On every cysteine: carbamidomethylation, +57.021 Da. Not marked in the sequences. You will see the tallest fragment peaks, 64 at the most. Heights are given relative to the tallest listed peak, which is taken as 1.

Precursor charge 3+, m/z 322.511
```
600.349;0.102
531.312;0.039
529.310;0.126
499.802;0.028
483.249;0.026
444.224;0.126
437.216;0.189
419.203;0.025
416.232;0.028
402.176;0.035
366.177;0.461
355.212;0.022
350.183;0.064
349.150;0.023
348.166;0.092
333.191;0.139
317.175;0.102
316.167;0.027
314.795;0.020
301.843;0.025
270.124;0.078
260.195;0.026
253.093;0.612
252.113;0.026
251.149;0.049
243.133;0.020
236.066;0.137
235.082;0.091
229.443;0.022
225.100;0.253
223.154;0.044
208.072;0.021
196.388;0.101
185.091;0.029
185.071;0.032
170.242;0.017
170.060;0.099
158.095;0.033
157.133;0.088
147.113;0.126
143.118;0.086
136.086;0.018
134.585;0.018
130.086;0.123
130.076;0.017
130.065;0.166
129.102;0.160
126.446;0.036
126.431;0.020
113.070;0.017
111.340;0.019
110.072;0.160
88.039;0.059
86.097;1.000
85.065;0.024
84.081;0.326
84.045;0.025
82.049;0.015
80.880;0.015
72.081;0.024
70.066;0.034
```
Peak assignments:
mz,ion
147.113,y1
333.191,y2
416.232,y3
529.310,y4
600.349,y5
253.093,b2
366.177,b3
437.216,b4
317.175,b6^2+
129.102,y1-18
130.086,y1-17
316.167,y2-17
235.082,b2-18
348.166,b3-18
419.203,b4-18
88.039,a1
225.100,a2
223.154,int HL-28
251.149,int HL
252.113,int T[-18.0106]W-18
270.124,int T[-18.0106]W
84.081,imm. K-17
86.097,imm. L/I
110.072,imm. H
Top hit: DHLALT[-18.0106]WK (more likely than not, 70%); DHLAIT[-18.0106]WK (less likely, 15%)

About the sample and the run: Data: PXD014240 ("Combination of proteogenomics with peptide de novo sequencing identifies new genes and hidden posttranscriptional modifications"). Sampled organism(s): Sordaria macrospora. Recorded for this sample: strain: R19027 (wild type); genotype: wild type; genome: PRJNA391581; material: mycelium; time: 7 days; medium: BMM liquid medium; method: trypsin digestion, pH 8. Proteolysis was carried out with trypsin.